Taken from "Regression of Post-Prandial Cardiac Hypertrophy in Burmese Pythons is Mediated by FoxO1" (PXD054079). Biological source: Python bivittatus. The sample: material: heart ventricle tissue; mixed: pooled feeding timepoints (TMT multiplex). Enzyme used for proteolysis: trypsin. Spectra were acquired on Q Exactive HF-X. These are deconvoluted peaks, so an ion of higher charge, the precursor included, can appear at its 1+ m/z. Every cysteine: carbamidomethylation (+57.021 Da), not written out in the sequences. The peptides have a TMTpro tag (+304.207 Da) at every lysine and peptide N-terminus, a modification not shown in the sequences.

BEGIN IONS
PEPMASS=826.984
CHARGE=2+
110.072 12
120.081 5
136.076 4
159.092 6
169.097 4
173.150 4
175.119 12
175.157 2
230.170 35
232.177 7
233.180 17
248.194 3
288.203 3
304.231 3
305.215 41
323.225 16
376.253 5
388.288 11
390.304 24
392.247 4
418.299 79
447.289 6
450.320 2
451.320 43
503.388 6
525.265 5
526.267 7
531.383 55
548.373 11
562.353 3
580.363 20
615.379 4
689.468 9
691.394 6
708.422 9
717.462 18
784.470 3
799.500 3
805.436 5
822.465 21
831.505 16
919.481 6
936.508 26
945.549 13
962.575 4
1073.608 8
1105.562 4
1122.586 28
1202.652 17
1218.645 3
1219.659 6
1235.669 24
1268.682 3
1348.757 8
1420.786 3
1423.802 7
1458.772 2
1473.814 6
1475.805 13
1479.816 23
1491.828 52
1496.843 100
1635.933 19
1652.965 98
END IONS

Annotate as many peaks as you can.
mz,ion
451.320,y(1) +K
580.363,y(2) +E
708.422,y(3) +Q
822.465,y(4) +N
936.508,y(5) +N
1122.586,y(6) +W
1235.669,y(7) +L
418.299,b(1) +L
531.383,b(2) +L
717.462,b(3) +W
831.505,b(4) +N
945.549,b(5) +N
1073.608,b(6) +Q
1202.652,b(7) +E
562.353,y(2)-18
691.394,y(3)-17
805.436,y(4)-17
919.481,y(5)-17
1105.562,y(6)-17
1218.645,y(7)-17
390.304,a(1)
503.388,a(2)
689.468,a(3)
1652.965,parent
159.092,imm W
305.215,tag ion

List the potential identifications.
* LLWNNQEK, 0.99

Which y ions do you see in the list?
y1, y2, y3, y4, y5, y6 and y7.

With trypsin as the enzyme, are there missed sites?
No.

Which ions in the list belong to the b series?
b1, b2, b3, b4, b5, b6 and b7.

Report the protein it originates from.
Neurofibromin (NF1, A0A9F2MVJ9), residues 1509 to 1516.